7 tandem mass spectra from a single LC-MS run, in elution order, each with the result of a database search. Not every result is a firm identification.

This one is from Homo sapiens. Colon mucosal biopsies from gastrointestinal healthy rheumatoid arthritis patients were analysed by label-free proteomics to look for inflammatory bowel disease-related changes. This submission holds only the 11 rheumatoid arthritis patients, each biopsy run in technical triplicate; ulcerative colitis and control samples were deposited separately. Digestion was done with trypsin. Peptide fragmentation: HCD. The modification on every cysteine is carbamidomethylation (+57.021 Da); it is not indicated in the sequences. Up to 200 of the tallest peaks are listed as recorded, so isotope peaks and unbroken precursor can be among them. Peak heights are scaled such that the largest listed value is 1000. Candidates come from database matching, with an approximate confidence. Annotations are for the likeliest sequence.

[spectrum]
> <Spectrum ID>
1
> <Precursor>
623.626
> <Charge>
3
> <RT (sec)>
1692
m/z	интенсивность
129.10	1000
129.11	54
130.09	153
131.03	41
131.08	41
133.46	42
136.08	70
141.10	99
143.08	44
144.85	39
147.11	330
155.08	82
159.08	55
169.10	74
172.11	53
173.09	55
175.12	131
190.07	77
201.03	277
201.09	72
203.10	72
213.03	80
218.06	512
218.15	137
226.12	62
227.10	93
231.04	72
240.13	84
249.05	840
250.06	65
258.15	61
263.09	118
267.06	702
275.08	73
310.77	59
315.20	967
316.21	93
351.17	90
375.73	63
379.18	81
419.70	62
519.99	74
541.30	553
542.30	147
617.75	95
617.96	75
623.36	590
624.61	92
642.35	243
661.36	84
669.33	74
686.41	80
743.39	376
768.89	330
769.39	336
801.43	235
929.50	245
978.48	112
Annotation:
- 147.11: y1
- 218.15: y2
- 315.20: y3
- 541.30: y5
- 642.35: y6
- 743.39: y7
- 929.50: y9
- 768.89: y15 2+
- 218.06: b2
- 129.10: y1-H2O
- 130.09: y1-NH3
- 190.07: a2
- 141.10: int. PA-CO
- 169.10: int. PA
- 203.10: int. TT
- 227.10: int. PE
- 275.08: int. CN
- 316.21: y3 M+1
- 542.30: y5 M+1
- 769.39: y15 2+ M+1
Ranked matches:
1. GCNPSGHTQSVTTPEPAK with an M+1 precursor [85%]
2. GCN(deam)PSGHTQSVTTPEPAK [5%]
Precursor neutral mass: 1867.856 Da (M+1 peak); Stretches of unproven order: G1-C2, P4-Q9, S10-V11, P14-E15

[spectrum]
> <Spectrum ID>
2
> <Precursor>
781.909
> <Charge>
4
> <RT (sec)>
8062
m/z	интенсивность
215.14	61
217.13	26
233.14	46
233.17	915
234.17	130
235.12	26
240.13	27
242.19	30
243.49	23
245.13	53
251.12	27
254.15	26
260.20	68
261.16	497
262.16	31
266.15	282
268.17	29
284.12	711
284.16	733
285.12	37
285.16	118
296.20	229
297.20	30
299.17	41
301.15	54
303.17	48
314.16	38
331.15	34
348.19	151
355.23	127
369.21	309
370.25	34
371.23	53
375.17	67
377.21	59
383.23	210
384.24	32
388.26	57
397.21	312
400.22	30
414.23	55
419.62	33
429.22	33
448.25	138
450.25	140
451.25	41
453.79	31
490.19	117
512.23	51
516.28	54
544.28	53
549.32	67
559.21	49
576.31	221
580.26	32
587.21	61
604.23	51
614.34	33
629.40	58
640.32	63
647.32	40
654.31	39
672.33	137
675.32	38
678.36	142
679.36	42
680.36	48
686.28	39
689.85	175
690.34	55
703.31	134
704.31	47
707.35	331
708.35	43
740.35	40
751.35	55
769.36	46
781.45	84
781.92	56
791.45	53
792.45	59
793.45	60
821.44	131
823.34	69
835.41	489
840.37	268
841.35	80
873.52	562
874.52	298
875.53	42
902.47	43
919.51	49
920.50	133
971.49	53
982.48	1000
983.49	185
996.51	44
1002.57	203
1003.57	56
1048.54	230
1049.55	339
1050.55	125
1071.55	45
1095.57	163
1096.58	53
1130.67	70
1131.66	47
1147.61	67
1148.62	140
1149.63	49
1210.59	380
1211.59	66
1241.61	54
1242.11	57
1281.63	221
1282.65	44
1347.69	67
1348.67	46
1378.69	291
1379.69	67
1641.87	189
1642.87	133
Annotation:
- 260.20: y2
- 388.26: y3
- 629.40: y5
- 873.52: y7
- 1002.57: y8
- 1130.67: y9
- 1641.87: y13
- 821.44: y13 2+
- 261.16: b2
- 348.19: b3
- 242.19: y2-H2O
- 371.23: y3-NH3
- 233.17: a2
- 266.15: int. SPV-H2O
- 284.16: int. SPV
- 296.20: int. PVV
- 375.17: int. PNY
- 383.23: int. SPVV
- 490.19: int. PNYD
- 604.23: int. PNYDN
- 640.32: int. PNYHK
- 703.31: int. PNYDNV
- 234.17: a2 M+1
- 262.16: b2 M+1
- 285.16: int. SPV M+1
- 384.24: int. SPVV M+1
- 704.31: int. PNYDNV M+1
- 874.52: y7 M+1
- 875.53: y7 M+2
- 1003.57: y8 M+1
- 1131.66: y9 M+1
- 1642.87: y13 M+1
Ranked matches:
1. FLSPVVPNYDNVHPNYHKEPFLQQLK with an M+1 precursor [50%]
2. FLSPVVPNYDN(deam)VHPNYHKEPFLQQLK [20%]
3. FLSPVVPN(deam)YDNVHPNYHKEPFLQQLK [20%]
Precursor neutral mass: 3123.607 Da (M+1 peak)

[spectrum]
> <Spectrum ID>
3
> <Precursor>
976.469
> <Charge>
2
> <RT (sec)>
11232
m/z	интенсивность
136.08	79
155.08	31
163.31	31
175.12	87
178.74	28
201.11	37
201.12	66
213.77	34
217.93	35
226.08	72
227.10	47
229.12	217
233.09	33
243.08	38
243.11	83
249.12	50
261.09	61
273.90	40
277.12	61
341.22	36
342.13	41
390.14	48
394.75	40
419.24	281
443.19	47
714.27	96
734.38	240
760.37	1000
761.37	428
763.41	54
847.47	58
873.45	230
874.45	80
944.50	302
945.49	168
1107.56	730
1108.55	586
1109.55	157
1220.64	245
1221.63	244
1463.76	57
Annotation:
- 175.12: y1
- 419.24: y3
- 760.37: y6
- 873.45: y7
- 944.50: y8
- 1107.56: y9
- 1220.64: y10
- 229.12: b2
- 714.27: b6-NH3
- 201.12: a2
- 227.10: int. PE
- 233.09: int. EM-CO
- 243.08: int. EM-H2O
- 243.11: int. NQ
- 261.09: int. EM
- 342.13: int. PED
- 390.14: int. EME
- 136.08: Imm-Y
- 761.37: y6 M+1
- 874.45: y7 M+1
- 1108.55: y9 M+1
- 1109.55: y9 M+2
- 1221.63: y10 M+1
Ranked matches:
1. VEMENQIYAIPEDIMR with an M+1 precursor [85%]
Precursor neutral mass: 1950.923 Da (M+1 peak); Stretches of unproven order: V1-E2, M3-Q6, P11-D13, I14-M15

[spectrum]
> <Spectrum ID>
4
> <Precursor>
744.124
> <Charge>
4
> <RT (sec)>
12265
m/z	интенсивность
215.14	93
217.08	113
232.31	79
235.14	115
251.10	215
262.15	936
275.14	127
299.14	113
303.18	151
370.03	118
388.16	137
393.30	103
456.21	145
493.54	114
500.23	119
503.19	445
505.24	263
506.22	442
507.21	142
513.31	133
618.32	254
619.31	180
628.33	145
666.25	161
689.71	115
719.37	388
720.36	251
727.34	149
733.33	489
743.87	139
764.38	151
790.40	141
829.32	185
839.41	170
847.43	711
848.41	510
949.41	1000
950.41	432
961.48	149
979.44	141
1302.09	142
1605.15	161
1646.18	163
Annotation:
- 262.15: y2
- 505.24: y4
- 618.32: y5
- 719.37: y6
- 790.40: y7
- 847.43: y8
- 503.19: b4
- 666.25: b5
- 829.32: b6
- 507.21: b8-H2O 2+
- 251.10: a2
- 743.87: precursor 4+
- 513.31: int. LRDK
Ranked matches:
1. DYSHYYTTIQDLRDKILGATIENSR with an M+1 precursor [40%]
2. DYSHYYTTIQDLRDKILGATIEN(deam)SR [30%]
3. DYSHYYTTIQ(deam)DLRDKILGATIENSR [15%]
Precursor neutral mass: 2972.467 Da (M+1 peak)

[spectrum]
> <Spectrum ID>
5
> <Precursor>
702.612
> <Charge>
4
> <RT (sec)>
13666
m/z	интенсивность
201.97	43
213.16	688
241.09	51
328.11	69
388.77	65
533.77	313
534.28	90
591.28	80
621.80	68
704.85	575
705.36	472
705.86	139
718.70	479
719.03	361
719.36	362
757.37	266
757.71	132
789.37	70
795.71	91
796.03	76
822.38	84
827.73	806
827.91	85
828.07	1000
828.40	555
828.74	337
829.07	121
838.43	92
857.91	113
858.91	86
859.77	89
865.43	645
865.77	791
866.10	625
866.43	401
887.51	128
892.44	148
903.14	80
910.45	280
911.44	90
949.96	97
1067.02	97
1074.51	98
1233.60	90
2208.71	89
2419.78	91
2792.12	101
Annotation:
- 910.45: y8
- 533.77: y9 2+
- 591.28: y10 2+
- 704.85: y12 2+
- 892.44: y15 2+
- 949.96: y16 2+
- 718.70: y18 3+
- 827.73: y21 3+
- 865.43: y22 3+
- 213.16: b2
- 328.11: int. PDD
- 534.28: y9 2+ M+1
- 705.36: y12 2+ M+1
- 705.86: y12 2+ M+2
- 719.03: y18 3+ M+1
- 719.36: y18 3+ M+2
- 828.07: y21 3+ M+1
- 828.40: y21 3+ M+2
- 828.74: y21 3+ M+3
- 865.77: y22 3+ M+1
- 866.10: y22 3+ M+2
- 866.43: y22 3+ M+3
- 911.44: y8 M+1
Ranked matches:
1. VILPDDVRDFIDNLDRPPGSSYFR with an M+1 precursor [90%]
Precursor neutral mass: 2806.419 Da (M+1 peak); Stretches of unproven order: V1-I2, P4-D6, V7-R8, F10-D12, N13-L14, P17-R24

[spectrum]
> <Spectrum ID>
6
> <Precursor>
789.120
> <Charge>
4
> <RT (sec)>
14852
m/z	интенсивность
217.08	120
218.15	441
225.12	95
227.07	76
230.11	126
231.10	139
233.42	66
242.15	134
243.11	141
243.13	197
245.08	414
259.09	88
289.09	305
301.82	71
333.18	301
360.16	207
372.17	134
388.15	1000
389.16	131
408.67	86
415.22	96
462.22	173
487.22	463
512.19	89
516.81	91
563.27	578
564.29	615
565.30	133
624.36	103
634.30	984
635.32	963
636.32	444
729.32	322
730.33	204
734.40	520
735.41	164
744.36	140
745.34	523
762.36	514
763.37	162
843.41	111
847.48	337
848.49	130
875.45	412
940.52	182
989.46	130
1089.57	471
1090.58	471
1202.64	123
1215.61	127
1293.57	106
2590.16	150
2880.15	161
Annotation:
- 218.15: y2
- 333.18: y3
- 462.22: y4
- 563.27: y5
- 634.30: y6
- 762.36: y7
- 875.45: y8
- 415.22: b4
- 2590.16: b22
- 744.36: y7-H2O
- 745.34: y7-NH3
- 372.17: int. LEE
- 763.37: y7 M+1
Ranked matches:
1. ALETQMEEMKTQLEELEDELQATEDAK with an M+1 precursor [85%]
Precursor neutral mass: 3152.451 Da (M+1 peak); Stretches of unproven order: A1-T4, Q5-E19, A26-K27

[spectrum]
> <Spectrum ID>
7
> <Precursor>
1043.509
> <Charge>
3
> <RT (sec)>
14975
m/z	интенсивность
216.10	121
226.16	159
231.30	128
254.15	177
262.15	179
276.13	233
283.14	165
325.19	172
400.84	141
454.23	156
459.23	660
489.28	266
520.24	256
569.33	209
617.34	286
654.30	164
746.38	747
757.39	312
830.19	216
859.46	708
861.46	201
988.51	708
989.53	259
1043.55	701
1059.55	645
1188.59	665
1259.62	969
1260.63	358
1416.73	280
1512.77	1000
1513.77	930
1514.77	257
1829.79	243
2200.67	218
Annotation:
- 262.15: y2
- 489.28: y4
- 617.34: y5
- 746.38: y6
- 859.46: y7
- 988.51: y8
- 1059.55: y9
- 1188.59: y10
- 1259.62: y11
- 1512.77: y14
- 283.14: b3
- 254.15: int. PGV
- 276.13: int. FQ
- 325.19: int. PGVA
- 459.23: int. PVFD
- 520.24: int. DYQL
- 1260.63: y11 M+1
- 1513.77: y14 M+1
- 1514.77: y14 M+2
Ranked matches:
1. ANPVFDYQLYFQEPGVAEAELEQNLSR with an M+1 precursor [90%]
Precursor neutral mass: 3127.505 Da (M+1 peak); Stretches of unproven order: A1-P3, V4-E13, P14-V16, N24-L25, S26-R27